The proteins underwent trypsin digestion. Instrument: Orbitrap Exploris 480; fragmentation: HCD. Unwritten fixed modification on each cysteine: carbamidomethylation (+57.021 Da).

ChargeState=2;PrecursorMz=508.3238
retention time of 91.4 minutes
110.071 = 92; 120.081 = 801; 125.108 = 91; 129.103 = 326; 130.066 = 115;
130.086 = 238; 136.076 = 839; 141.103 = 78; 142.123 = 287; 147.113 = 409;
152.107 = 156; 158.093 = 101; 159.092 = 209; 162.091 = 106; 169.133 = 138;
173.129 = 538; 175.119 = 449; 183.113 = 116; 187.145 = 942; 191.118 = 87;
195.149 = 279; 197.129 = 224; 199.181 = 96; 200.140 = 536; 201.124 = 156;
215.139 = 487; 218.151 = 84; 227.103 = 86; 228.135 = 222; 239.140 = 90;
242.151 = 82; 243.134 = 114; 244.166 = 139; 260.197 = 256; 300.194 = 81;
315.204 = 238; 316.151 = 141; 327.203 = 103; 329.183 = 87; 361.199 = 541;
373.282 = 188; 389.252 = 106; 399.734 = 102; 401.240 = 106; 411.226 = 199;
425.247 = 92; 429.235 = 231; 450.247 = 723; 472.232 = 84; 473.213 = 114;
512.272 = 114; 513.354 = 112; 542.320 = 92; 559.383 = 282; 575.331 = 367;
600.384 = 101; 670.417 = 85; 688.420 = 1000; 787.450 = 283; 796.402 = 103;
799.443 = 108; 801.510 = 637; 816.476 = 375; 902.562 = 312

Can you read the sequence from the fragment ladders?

Precursor (2+) at m/z 508.3238: neutral mass 1014.633 Da.

Beginning at water plus a proton (19.018), read the y ions from the C-terminus:
y1 147.113: +128.095 = K
y2 260.197: +113.084 = L/I
y3 373.282: +113.085 = L/I
y5 559.383: +186.101 = perhaps S + V (order unknown)
y6 688.420: +129.037 = E
y7 801.510: +113.090 = L/I
y8 902.562: +101.052 = T
Last y -> MH+ (whole peptide): 113.08 = L/I

These steps get as far as LTLE(186.101 Da)LLK, leaving the gaps open. L = Leu or Ile.

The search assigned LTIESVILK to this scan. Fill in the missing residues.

SV accounts for the 186.101 gap (calc. 186.100).
The whole peptide comes to 1014.632 Da, against 1014.633 measured.

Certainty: 99%
Fragment matches:
- 147.113: y1
- 260.197: y2
- 373.282: y3
- 559.383: y5
- 688.420: y6
- 801.510: y7
- 902.562: y8
- 215.139: b2
- 129.103: y1-H2O
- 130.086: y1-NH3
- 670.417: y6-H2O
- 197.129: b2-H2O
- 187.145: a2
- 300.194: int(SVI)
- 316.151: int(ESV)
- 429.235: int(IESV)